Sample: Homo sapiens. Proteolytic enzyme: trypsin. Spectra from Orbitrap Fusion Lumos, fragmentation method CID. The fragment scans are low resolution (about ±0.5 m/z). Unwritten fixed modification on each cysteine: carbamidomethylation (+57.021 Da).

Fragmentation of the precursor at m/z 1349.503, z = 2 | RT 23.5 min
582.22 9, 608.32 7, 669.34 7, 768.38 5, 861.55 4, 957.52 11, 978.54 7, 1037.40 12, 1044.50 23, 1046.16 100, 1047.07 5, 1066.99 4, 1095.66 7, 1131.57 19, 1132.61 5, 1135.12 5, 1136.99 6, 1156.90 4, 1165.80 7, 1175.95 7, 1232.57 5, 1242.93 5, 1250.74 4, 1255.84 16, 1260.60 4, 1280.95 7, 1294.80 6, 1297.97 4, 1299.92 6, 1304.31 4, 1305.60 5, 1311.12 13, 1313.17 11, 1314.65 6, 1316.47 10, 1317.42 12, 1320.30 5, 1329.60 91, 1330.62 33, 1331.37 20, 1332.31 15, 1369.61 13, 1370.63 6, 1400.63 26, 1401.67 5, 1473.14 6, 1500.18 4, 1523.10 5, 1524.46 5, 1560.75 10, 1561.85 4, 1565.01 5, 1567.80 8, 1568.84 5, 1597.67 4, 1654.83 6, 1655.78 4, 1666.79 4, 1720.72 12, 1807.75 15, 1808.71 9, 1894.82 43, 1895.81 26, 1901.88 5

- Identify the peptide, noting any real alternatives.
    STCCVPVSSCCAPTSSCQSSCCR	0.99

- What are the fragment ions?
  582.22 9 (y4), 608.32 7 (b5), 669.34 7 (y5), 768.38 5 (unassigned), 861.55 4 (unassigned), 957.52 11 (y7), 978.54 7 (b9), 1037.40 12 (unassigned), 1044.50 23 (y8), 1046.16 100 (y18++), 1047.07 5 (unassigned), 1066.99 4 (unassigned), 1095.66 7 (y19++), 1131.57 19 (y9), 1132.61 5 (y9 iso1), 1135.12 5 (unassigned), 1136.99 6 (unassigned), 1156.90 4 (unassigned), 1165.80 7 (unassigned), 1175.95 7 (unassigned), 1232.57 5 (y10), 1242.93 5 (unassigned), 1250.74 4 (unassigned), 1255.84 16 (y21++), 1260.60 4 (unassigned), 1280.95 7 (unassigned), 1294.80 6 (unassigned), 1297.97 4 (unassigned), 1299.92 6 (unassigned), 1304.31 4 (unassigned), 1305.60 5 (unassigned), 1311.12 13 (unassigned), 1313.17 11 (unassigned), 1314.65 6 (unassigned), 1316.47 10 (unassigned), 1317.42 12 (unassigned), 1320.30 5 (unassigned), 1329.60 91 (y11), 1330.62 33 (y11 iso1), 1331.37 20 (unassigned), 1332.31 15 (unassigned), 1369.61 13 (b12), 1370.63 6 (b12 iso1), 1400.63 26 (y12), 1401.67 5 (y12 iso1), 1473.14 6 (unassigned), 1500.18 4 (unassigned), 1523.10 5 (unassigned), 1524.46 5 (unassigned), 1560.75 10 (y13), 1561.85 4 (y13 iso1), 1565.01 5 (unassigned), 1567.80 8 (b14), 1568.84 5 (b14 iso1), 1597.67 4 (unassigned), 1654.83 6 (b15), 1655.78 4 (b15 iso1), 1666.79 4 (unassigned), 1720.72 12 (y14), 1807.75 15 (y15), 1808.71 9 (y15 iso1), 1894.82 43 (y16), 1895.81 26 (y16 iso1), 1901.88 5 (b17)

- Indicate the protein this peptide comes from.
  Keratin-associated protein 10-11 (KRTAP10-11, P60412), residues 247 to 269.

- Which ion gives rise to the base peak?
  The annotation at m/z 1046.16 is y18++, which stands for the last 18 residues (PVSSCCAPTSSCQSSCCR), charge 2+.